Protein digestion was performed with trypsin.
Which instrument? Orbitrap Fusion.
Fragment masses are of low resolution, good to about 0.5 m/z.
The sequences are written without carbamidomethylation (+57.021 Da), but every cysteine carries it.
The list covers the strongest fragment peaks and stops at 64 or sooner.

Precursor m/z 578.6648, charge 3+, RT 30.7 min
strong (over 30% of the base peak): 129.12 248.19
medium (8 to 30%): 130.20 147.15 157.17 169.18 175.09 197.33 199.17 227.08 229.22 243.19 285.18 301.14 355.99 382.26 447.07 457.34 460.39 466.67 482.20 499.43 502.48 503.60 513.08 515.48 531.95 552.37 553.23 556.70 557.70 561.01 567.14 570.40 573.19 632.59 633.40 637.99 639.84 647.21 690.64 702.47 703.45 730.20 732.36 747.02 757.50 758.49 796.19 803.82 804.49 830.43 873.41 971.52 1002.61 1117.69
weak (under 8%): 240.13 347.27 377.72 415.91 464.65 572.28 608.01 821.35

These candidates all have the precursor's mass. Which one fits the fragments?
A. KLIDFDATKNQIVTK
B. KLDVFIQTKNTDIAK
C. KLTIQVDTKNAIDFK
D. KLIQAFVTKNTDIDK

A fits best. Matched b and y ions stand at 16 for A, 6 for B, 4 for C and 6 for D.

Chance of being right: 99%
Marked peaks: 129.12 = y1-H2O | 147.15 = y1 | 248.19 = y2 | 347.27 = y3 | 415.91 = y7++ | 460.39 = y4 | 570.40 = y5-H2O | 637.99 = b11++ | 690.64 = y12++ | 702.47 = y6 | 703.45 = y6 M+1 | 732.36 = b6 | 747.02 = y13++ | 803.82 = y14++ | 1002.61 = y9 | 1117.69 = y10